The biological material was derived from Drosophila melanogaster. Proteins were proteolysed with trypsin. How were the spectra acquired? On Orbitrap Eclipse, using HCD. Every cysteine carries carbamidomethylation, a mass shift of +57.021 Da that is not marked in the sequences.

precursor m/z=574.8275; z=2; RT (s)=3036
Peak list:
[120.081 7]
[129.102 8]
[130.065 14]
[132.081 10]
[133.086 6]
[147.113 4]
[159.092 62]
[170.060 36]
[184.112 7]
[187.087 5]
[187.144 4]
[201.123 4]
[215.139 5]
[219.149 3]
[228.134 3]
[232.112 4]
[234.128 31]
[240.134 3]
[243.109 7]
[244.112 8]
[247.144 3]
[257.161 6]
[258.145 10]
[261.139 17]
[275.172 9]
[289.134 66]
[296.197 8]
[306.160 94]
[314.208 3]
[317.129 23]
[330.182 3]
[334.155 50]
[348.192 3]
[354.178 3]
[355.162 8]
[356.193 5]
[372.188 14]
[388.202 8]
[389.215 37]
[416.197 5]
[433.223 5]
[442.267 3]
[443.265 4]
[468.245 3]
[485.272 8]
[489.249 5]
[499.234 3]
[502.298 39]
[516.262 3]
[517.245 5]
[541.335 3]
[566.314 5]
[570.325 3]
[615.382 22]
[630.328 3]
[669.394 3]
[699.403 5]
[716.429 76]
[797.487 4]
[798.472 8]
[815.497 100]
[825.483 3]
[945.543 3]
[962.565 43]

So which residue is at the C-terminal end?
Lysine, K.

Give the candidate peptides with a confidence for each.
{"WFVTILNQK": "near certain, 99%"}

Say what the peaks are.
815.50 is y_7, 306.16 is a_2, 716.43 is y_6, 159.09 is imm W, 334.16 is b_2, 962.57 is y_8, 502.30 is y_4, 389.22 is y_3, 615.38 is y_5, 372.19 is y_3-NH3, 258.15 is y_2-NH3, 275.17 is y_2, 485.27 is y_4-NH3, 296.20 is int VTI-H2O, 129.10 is y_1-H2O, 798.47 is y_7-NH3, 120.08 is imm F, 243.11 is int NQ, 257.16 is y_2-H2O, 433.22 is b_3, 566.31 is parent-NH3^2+, 699.40 is y_6-NH3, 356.19 is int LNQ, 215.14 is int TI, 147.11 is y_1, 201.12 is int VT, 797.49 is y_7-H2O, 187.14 is int TI-CO, 330.18 is int FVT-H2O, 228.13 is int LN, 219.15 is int FV-CO, 348.19 is int FVT, 945.54 is y_8-NH3, 314.21 is int VTI, 442.27 is int TILN, 247.14 is int FV, 516.26 is b_4-H2O

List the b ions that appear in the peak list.
b2 and b3.

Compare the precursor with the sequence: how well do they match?
The m/z calculates to 574.8268, so the error is +1.3 ppm.